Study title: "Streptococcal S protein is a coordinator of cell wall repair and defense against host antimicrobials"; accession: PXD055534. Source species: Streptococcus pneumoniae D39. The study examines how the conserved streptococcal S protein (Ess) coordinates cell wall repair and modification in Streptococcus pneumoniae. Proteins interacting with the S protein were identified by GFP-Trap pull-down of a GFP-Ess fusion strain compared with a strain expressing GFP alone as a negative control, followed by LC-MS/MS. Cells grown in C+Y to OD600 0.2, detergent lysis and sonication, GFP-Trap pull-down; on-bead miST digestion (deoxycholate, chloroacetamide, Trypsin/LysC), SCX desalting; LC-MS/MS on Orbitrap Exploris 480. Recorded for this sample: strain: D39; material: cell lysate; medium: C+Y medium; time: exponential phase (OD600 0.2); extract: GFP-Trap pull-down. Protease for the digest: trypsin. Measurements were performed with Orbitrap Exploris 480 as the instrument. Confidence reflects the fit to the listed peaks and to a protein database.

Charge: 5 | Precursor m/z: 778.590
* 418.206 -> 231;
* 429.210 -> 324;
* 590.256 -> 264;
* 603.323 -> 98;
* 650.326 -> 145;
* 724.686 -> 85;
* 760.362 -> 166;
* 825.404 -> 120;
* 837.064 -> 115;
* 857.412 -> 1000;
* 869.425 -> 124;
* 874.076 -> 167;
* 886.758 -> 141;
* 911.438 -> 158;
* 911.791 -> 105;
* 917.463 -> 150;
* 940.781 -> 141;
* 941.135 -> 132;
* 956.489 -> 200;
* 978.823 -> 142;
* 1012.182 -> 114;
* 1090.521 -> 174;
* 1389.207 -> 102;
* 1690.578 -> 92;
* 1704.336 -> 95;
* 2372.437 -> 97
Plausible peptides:
1) ALQEAHPDVEIFTAALDERLNEHGYIVPGLGDAGDR (confidence 90%)
PTMs: none
Share of listed intensity explained: 53%
Bond coverage: 7 of 35
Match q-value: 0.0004
Residues the ladder does not order: A1-H6, P7-E10, I11-I26, G29-L30, G31-D32, A33-R36
Peak assignments:
| m/z | ion |
|---|---|
| 857.412 | y9+ |
| 429.210 | y9++ |
| 590.256 | y6+ |
| 418.206 | y4+ |
| 956.489 | y10+ |
| 1090.521 | b10+ |
| 760.362 | y8+ |
| 650.326 | b6+ |